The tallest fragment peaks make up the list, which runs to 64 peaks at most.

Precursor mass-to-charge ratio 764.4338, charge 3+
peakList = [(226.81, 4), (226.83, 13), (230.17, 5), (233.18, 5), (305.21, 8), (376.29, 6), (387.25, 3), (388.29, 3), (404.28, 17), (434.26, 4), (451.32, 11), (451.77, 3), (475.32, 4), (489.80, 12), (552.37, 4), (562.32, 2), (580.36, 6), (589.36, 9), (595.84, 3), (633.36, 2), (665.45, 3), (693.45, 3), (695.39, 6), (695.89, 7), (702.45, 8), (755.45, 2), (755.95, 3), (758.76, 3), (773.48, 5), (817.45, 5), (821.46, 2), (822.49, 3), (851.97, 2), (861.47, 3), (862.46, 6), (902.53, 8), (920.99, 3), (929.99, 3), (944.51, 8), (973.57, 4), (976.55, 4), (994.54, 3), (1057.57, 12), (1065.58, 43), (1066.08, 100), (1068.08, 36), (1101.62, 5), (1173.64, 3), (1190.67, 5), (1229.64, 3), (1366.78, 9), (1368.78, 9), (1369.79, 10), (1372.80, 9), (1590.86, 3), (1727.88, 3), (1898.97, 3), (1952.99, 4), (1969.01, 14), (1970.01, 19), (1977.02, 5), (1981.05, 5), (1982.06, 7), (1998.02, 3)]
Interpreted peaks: 305.21: cleaved tag, 376.29: a1, 404.28: b1, 451.32: y1, 475.32: b2, 489.80: y5^2, 580.36: y2, 589.36: b3, 595.84: y7^2, 693.45: y3, 695.39: y9^2, 695.89: y9^2 iso1, 702.45: b4, 758.76: p-NH3^3, 773.48: b5, 822.49: y4, 851.97: y12^2, 902.53: b6, 920.99: b14^2, 944.51: y14^2, 973.57: b7, 1101.62: b8, 1173.64: y7-NH3, 1190.67: y7
Peptide matches: {"(tmtpro)-VANLAEAQPDREIEK(tmtpro)": "confident"}
Mods: a TMTpro tag on the N-terminus and a TMTpro tag on K15; Theoretical neutral mass: 2290.2778 Da; Intensity explained: 28%; Backbone bonds with an ion: 13 of 14; Neutral mass: 2290.280 Da; Order not fixed by the main ion series: P9-D10

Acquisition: Cleaved with trypsin. The instrument used was Orbitrap Fusion Lumos.